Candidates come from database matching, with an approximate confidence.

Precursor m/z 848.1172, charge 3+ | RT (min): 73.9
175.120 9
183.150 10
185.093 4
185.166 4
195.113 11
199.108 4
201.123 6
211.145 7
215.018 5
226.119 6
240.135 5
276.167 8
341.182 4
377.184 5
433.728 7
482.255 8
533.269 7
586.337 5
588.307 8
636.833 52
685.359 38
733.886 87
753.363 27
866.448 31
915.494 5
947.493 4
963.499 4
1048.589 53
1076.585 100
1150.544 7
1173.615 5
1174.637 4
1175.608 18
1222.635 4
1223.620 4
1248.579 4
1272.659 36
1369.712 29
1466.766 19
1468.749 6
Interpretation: RNPNAAELPLPPPPSFPTIGAETR [0.90]
Precursor error: -1.7 ppm
Bond coverage: 10 of 23
Source protein: Histone-lysine N-methyltransferase SETD5 (Setd5, Q5XJV7)
Taxon: Mus musculus
Observed mass: 2541.330 Da
Residues whose order the peaks leave open: R1-E7, P14-I19, G20-E22
Assigned peaks: y1 175.12 | internal-LP-CO 183.15 | internal-PS 185.09 | internal-PP 195.11 | internal-PT 199.11 | internal-LP 211.15 | y2 276.17 | b7++ 377.18 | b8++ 433.73 | y5 533.27 | y11++ 588.31 | y12++ 636.83 | y13++ 685.36 | y14++ 733.89 | b7 753.36 | b8 866.45 | b9 963.50 | a10 1048.59 | b10 1076.59 | y11 1175.61 | y12 1272.66 | y13 1369.71 | y14 1466.77

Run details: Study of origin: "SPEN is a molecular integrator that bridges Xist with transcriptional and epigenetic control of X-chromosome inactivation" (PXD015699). The sample was prepared from Mus musculus. Experimental condition: material: nuclear extract; extract: GFP-trap immunoprecipitate. enzyme=trypsin. Acquisition: HCD on Q Exactive HF-X.